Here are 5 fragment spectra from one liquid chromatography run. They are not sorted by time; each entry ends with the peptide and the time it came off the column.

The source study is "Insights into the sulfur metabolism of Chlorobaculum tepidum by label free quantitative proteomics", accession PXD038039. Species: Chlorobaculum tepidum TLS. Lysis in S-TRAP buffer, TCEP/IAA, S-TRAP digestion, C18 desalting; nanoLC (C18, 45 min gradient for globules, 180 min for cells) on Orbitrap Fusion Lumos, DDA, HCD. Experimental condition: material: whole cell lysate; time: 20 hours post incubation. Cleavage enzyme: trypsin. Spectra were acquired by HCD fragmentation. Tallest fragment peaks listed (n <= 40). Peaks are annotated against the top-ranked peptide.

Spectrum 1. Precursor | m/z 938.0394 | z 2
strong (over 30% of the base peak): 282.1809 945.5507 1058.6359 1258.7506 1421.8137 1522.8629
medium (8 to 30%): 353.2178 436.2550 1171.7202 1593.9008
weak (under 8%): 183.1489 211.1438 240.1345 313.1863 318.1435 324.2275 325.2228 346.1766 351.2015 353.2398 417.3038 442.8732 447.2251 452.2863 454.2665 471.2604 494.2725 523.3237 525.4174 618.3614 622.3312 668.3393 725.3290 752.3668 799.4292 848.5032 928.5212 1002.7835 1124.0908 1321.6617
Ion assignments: LP-CO internal = 183.1489, LP internal = 211.1438, b3 = 282.1809, IQA internal = 313.1863, LLP internal = 324.2275, a4 = 325.2228, b4 = 353.2178, b5-H2O = 436.2550, PIIQ internal = 452.2863, b5 = 454.2665, y4 = 494.2725, PIIQA internal = 523.3237, y5 = 622.3312, b8-H2O = 799.4292, y7 = 848.5032, y8-NH3 = 928.5212, y8 = 945.5507, y9 = 1058.6359, y10 = 1171.7202, y11 = 1258.7506, y12 = 1421.8137, y13 = 1522.8629, y14 = 1593.9008
Best candidate: PALATYSLLPIIQAFTR, near certain
Recorded at 194.3 min

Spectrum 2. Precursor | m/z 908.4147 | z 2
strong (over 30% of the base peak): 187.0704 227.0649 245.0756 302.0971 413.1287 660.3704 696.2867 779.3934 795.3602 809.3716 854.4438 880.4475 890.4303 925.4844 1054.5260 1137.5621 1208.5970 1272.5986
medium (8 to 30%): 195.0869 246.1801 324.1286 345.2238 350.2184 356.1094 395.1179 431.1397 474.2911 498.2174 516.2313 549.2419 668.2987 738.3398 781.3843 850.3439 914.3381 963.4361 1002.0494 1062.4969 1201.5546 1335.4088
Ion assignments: b2-H2O = 227.0649, b2 = 245.0756, y2 = 246.1801, DEG internal = 302.0971, b3-H2O = 356.1094, b4-H2O = 413.1287, b4 = 431.1397, y4 = 474.2911, y5 = 660.3704, y7 = 854.4438, y8 = 925.4844, y9 = 1054.5260, y10-CH4SO = 1137.5621, y10 = 1201.5546, y11-CH4SO = 1208.5970, y11 = 1272.5986
Best candidate: EDEGIAM[Oxidation]EAGHWDLVK, near certain
Recorded at 118.7 min

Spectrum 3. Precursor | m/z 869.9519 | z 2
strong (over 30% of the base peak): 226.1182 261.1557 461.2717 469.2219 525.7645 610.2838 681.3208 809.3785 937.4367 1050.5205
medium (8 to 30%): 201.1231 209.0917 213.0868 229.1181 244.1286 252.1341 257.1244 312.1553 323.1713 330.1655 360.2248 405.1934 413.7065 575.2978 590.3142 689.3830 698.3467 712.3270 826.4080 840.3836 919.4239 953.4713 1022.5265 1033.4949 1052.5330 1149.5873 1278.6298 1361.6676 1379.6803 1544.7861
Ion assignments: TV internal = 201.1231, PGA internal = 226.1182, VE internal = 229.1181, y2-NH3 = 244.1286, b3 = 252.1341, QQ internal = 257.1244, y2 = 261.1557, VET-H2O internal = 312.1553, b4 = 323.1713, VET internal = 330.1655, y3 = 360.2248, y4 = 461.2717, y5 = 590.3142, b7 = 610.2838, b8 = 681.3208, y6 = 689.3830, b9 = 809.3785, b10-H2O = 919.4239, b10 = 937.4367, a11 = 1022.5265, b11-NH3 = 1033.4949, b11 = 1050.5205, b12 = 1149.5873, b13 = 1278.6298, b14-H2O = 1361.6676, b14 = 1379.6803, y15 = 1544.7861
Best candidate: PPGAGTEAQQLVETVNK, near certain
Recorded at 163.7 min

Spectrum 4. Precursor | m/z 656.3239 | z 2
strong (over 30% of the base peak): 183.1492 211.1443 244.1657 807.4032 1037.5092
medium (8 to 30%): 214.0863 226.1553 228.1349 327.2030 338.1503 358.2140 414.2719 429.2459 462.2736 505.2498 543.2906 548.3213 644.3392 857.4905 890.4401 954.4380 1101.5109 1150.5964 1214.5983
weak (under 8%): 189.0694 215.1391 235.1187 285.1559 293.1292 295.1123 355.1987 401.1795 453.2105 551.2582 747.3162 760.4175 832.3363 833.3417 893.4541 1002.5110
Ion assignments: a2 = 183.1492, b2 = 211.1443, y2-H2O = 226.1553, y2 = 244.1657, FM[Oxidation] internal = 295.1123, y3-NH3 = 355.1987, b3 = 358.2140, TNGQ internal = 401.1795, y4 = 429.2459, b4 = 505.2498, y5 = 543.2906, y9²⁺ = 551.2582, y6 = 644.3392, y7 = 807.4032, y8-CH4SO = 890.4401, y8 = 954.4380, y9-CH4SO = 1037.5092, y9 = 1101.5109, y10-CH4SO = 1150.5964, y10 = 1214.5983
Best candidate: PLFM[Oxidation]YTNGQPK, near certain
Recorded at 84.9 min

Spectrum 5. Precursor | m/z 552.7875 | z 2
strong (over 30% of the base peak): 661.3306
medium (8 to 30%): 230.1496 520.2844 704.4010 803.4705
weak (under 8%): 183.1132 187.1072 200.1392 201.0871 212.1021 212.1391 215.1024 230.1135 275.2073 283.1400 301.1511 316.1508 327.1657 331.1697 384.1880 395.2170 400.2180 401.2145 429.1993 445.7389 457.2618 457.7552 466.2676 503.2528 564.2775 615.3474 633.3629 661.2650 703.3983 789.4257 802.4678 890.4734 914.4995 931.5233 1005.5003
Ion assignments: a2 = 187.1072, TK-H2O internal = 212.1391, b2 = 215.1024, TK internal = 230.1496, b3 = 316.1508, y5²⁺ = 331.1697, y3-NH3 = 384.1880, y6²⁺ = 395.2170, y3 = 401.2145, y7²⁺ = 445.7389, y8²⁺ = 503.2528, y4 = 564.2775, y5 = 661.3306, y6 = 789.4257, y7 = 890.4734, y8 = 1005.5003
Best candidate: VDTKPYPER, near certain
Recorded at 57.1 min